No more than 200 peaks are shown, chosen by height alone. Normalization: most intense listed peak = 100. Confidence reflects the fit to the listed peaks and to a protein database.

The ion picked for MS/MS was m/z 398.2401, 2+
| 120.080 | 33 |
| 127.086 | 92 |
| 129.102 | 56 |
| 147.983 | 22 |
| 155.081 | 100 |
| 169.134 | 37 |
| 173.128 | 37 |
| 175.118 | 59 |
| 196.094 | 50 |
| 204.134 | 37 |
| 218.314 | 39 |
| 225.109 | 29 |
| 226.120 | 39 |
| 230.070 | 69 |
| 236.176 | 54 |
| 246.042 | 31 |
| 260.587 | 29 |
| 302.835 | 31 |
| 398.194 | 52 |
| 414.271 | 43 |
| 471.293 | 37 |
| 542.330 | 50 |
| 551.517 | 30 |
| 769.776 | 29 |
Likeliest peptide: GPVAGPLGK (prob. 99%)
Mods: none; Molecular formula: C36H62N10O10; Precursor mass error: +0.8 ppm; Intensity explained: 42%; Backbone bonds with an ion: 5 of 8; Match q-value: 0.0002; Observed mass: 794.466 Da
Identified fragments: 127.086: a2 | 129.102: y1-H2O | 155.081: b2 | 204.134: y2 | 226.120: internal AGP | 414.271: y4 | 471.293: y5 | 542.330: y6

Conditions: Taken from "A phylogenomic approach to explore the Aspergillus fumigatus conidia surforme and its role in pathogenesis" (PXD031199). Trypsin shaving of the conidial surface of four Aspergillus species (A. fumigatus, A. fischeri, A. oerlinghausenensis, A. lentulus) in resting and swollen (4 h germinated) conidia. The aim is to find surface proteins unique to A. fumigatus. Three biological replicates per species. Recorded for this sample: material: conidial surface peptides (trypsin shaving); medium: potato dextrose agar. The protease used was trypsin. Spectra were acquired on Q Exactive HF.